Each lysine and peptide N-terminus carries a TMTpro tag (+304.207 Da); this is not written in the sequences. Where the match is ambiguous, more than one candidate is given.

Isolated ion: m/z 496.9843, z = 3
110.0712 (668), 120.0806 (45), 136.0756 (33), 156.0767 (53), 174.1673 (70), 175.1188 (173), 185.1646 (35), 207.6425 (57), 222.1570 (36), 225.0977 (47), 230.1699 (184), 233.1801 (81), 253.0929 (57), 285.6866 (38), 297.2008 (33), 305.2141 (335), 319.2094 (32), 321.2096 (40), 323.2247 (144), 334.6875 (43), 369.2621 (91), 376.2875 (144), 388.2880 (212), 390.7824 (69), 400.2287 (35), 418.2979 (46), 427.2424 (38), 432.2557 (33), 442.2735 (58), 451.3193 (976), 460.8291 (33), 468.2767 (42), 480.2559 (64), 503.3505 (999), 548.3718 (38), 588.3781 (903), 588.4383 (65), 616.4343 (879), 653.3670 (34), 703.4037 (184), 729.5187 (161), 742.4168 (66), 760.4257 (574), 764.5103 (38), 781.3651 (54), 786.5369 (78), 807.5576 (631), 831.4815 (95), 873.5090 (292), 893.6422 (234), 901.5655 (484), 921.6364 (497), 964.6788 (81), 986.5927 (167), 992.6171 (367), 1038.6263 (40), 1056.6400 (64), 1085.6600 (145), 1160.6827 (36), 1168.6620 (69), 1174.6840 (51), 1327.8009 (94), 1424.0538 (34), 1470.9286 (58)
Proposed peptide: VVLLGDHK
Probability correct: 0.99
PTMs: only the fixed ones
Formula: C56[13C]14H119N13[15N]4O17
Calculated monoisotopic mass: 1487.9321 Da
Intensity explained: 63%
Backbone bonds with an ion: 7 of 7
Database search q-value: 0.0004
Measured neutral mass: 1487.931 Da
Residues whose order the peaks leave open: none
Labelled peaks: 110.07 = imm. H, 225.10 = int(DH-CO), 253.09 = int(DH), 305.21 = intact tag, 376.29 = a1, 451.32 = y1, 503.35 = b2, 588.38 = y2, 588.44 = a3, 616.43 = b3, 703.40 = y3, 729.52 = b4, 742.42 = y4-H2O, 760.43 = y4, 786.54 = b5, 873.51 = y5, 901.57 = b6, 986.59 = y6, 1038.63 = b7, 1085.66 = y7

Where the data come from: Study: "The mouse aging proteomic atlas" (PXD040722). The sample is from Mus musculus. Experimental condition: strain: C57BL/6J; genotype: wild type; mixed in run: ages 6, 15, 24 and 30 months. The sample was digested using trypsin. Mass spectrometer used: Orbitrap Fusion Lumos.